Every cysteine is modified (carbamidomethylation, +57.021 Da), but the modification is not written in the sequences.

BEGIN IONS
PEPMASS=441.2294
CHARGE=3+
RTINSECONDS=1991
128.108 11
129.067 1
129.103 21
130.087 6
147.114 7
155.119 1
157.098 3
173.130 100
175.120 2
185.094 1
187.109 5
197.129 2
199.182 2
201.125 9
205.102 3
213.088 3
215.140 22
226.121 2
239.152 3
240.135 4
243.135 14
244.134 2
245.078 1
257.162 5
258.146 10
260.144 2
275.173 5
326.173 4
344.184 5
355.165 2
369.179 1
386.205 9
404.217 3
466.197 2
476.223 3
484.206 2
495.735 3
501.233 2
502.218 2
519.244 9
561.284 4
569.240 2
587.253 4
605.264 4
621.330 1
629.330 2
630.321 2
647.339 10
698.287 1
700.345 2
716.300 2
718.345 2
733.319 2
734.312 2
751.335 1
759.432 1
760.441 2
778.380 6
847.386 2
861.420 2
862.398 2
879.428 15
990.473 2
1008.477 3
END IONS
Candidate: SIIETMKDQ(deam)QK [very strong]
Mods: deamidation on Q9
Molecular formula: C55H96N14O21S
Monoisotopic mass: 1320.6595 Da
Error: +5.2 ppm
Protein match: SH3 domain-containing kinase-binding protein 1 (SH3KBP1, Q96B97)
Taxon: Homo sapiens
Interpreted peaks: y_1-H2O = 129.103, y_1-NH3 = 130.087, y_1 = 147.114, a_2 = 173.130, b_2 = 201.125, internal IE-CO = 215.140, internal IE = 243.135, internal DQ(deam) = 245.078, y_2-H2O = 257.162, y_2-NH3 = 258.146, internal MK = 260.144, y_2 = 275.173, internal IET-H2O = 326.173, internal IET = 344.184, y_3-H2O = 386.205, y_3 = 404.217, internal TMKD = 476.223, y_8-H2O++ = 495.735, y_4-H2O = 501.233, y_4-NH3 = 502.218, y_4 = 519.244, y_9++ = 561.284, y_5-H2O = 629.330, y_5 = 647.339, y_6 = 778.380, y_7-H2O = 861.420, y_7-NH3 = 862.398, y_7 = 879.428, y_8 = 1008.477

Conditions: Organism(s): Homo sapiens. The protein sample was treated with trypsin for digestion. For these spectra the fragmentation method was HCD.